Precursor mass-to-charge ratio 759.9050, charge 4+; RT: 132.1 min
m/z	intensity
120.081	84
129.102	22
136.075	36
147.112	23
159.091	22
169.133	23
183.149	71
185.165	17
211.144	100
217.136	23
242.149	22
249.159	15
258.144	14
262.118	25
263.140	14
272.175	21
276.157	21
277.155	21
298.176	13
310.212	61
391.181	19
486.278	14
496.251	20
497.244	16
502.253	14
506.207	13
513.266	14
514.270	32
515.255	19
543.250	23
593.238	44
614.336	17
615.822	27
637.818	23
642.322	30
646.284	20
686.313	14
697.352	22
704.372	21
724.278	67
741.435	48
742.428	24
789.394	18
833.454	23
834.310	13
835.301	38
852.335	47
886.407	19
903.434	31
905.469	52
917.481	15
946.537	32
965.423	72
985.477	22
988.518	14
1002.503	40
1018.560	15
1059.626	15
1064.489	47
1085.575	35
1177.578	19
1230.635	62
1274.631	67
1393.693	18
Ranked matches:
#1 IMDATNILVSPLVYLYPDIPKEEAFGK 60%
Assignments:
- y1, 147.112
- y8, 905.469
- y9, 1018.560
- y11, 1230.635
- y11++, 615.822
- y12, 1393.693
- y12++, 697.352
- b6, 646.284
- y1-H2O, 129.102
- a2, 217.136
- int(SPL), 298.176
- int(PLV), 310.212
- immonium F, 120.081
- immonium Y, 136.075

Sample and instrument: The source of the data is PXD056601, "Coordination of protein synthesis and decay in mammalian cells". Sample organism: Mus musculus. Proteins were subjected to digestion with trypsin. Instrument and fragmentation method: Orbitrap Exploris 480, HCD.